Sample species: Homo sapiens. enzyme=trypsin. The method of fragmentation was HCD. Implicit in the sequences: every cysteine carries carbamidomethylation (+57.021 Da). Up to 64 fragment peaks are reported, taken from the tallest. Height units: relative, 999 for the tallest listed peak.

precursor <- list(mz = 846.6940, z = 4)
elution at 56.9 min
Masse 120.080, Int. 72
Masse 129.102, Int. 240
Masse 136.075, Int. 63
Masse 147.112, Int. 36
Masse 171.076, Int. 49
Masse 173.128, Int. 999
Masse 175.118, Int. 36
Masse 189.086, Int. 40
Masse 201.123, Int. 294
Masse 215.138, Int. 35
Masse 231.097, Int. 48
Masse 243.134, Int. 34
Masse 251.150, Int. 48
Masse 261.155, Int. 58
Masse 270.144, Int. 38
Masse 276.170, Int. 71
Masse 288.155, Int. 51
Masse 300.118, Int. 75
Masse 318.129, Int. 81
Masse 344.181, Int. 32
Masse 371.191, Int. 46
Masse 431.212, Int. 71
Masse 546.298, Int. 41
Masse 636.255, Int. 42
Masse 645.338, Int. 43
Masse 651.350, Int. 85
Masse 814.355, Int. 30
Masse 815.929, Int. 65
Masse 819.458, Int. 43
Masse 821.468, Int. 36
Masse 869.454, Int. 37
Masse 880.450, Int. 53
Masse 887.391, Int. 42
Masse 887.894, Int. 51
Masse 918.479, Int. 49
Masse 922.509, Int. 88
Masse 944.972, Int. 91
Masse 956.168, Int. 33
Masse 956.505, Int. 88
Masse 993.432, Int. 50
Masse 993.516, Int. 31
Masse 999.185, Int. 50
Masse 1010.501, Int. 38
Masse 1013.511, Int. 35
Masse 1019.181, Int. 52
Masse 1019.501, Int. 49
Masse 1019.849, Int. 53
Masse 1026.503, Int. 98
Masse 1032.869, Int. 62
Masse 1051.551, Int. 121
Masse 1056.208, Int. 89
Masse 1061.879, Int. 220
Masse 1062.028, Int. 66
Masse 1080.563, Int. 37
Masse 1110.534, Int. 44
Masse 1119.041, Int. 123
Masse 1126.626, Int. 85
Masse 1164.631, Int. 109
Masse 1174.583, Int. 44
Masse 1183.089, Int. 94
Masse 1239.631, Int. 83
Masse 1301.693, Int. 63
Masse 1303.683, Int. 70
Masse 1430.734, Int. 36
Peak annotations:
147.112: y1 +K
261.155: y2 +N
546.298: y4 +RE
821.468: y6 +FK
922.509: y7 +T
1051.551: y8 +E
1164.631: y9 +L
1301.693: y10 +H
651.350: y10 2+
1430.734: y11 +E
815.929: y13 2+ +SL
880.450: y14 2+ +E
944.972: y15 2+ +E
1026.503: y16 2+ +Y
1062.028: y17 2+ +A
1119.041: y18 2+ +N
1183.089: y19 2+ +K
1239.631: y20 2+ +L
1303.683: y21 2+ +K
869.454: y21 3+
918.479: y22 3+ +F
956.168: y23 3+ +L
999.185: y24 3+ +E
1032.869: y25 3+ +T
1061.879: y26 3+ +S
201.123: b2 +SL
288.155: b3 +S
129.102: y1-H2O
1110.534: y18-NH3 2+
1174.583: y19-NH3 2+
270.144: b3-H2O
371.191: b4-H2O
173.128: a2
171.076: internal ST-H2O
189.086: internal ST
215.138: internal EL-CO
231.097: internal TE
243.134: internal EL
251.150: internal HL
276.170: internal FK
300.118: internal STE-H2O
318.129: internal STE
344.181: internal TEL
431.212: internal LSTE
120.080: F immonium
136.075: Y immonium
956.505: y23 3+ M+1
Sequence: SLSTELFKLKNAYEESLEHLETFKRENK
Confidence: confident
Not ruled out: none in contention
Elemental formula: C151H239N39O49 | Monoisotopic mass: 3382.7409 Da | Explained intensity: 85% | Measured neutral mass: 3382.747 Da